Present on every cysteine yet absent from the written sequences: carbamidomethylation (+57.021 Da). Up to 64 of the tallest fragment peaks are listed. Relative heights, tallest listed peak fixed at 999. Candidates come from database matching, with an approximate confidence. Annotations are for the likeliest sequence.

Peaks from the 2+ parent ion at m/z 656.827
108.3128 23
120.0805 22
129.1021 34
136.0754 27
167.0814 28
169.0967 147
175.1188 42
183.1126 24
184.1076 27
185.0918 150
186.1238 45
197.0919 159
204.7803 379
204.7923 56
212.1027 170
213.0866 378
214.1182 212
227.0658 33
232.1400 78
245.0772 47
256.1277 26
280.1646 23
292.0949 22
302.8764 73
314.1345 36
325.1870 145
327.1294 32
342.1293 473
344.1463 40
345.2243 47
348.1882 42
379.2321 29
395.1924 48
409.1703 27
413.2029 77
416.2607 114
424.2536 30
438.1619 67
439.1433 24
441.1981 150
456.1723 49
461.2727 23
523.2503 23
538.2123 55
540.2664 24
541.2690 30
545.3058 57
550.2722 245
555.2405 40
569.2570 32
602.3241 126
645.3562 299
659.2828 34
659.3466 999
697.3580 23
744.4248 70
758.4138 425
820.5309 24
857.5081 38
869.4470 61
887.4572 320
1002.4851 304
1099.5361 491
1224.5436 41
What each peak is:
- 175.1188: y(1)
- 232.1400: y(2)
- 345.2243: y(3)
- 416.2607: y(4)
- 545.3058: y(5)
- 602.3241: y(6)
- 659.3466: y(7)
- 758.4138: y(8)
- 887.4572: y(9)
- 1002.4851: y(10)
- 1099.5361: y(11)
- 550.2722: y(11)²⁺
- 214.1182: b(2)
- 555.2405: b(5)
- 869.4470: y(9)-H2O
- 541.2690: y(11)-H2O²⁺
- 197.0919: b(2)-NH3
- 409.1703: b(4)-NH3
- 538.2123: b(5)-NH3
- 186.1238: a(2)
- 184.1076: internal-NP-CO
- 185.0918: internal-PD-CO
- 212.1027: internal-NP
- 213.0866: internal-PD
- 227.0658: internal-DE-H2O
- 245.0772: internal-DE
- 327.1294: internal-NPD
- 342.1293: internal-PDE
- 344.1463: internal-DEV
- 441.1981: internal-PDEV
- 456.1723: internal-NPDE
Best hit: VNPDEVGGEALGR, 0.99
Chemical formula: C54H89N17O21; Calculated mass: 1311.6419 Da; Bonds covered: 11 of 12; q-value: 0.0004; Precursor neutral mass: 1311.639 Da; Residues whose order the peaks leave open: V1-N2

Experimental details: Taxonomy: Mus musculus. Experimental condition: genotype: wild type; treatment: IgG control pull-down. Digested with trypsin. Mass spectrometer Q Exactive, fragmentation HCD.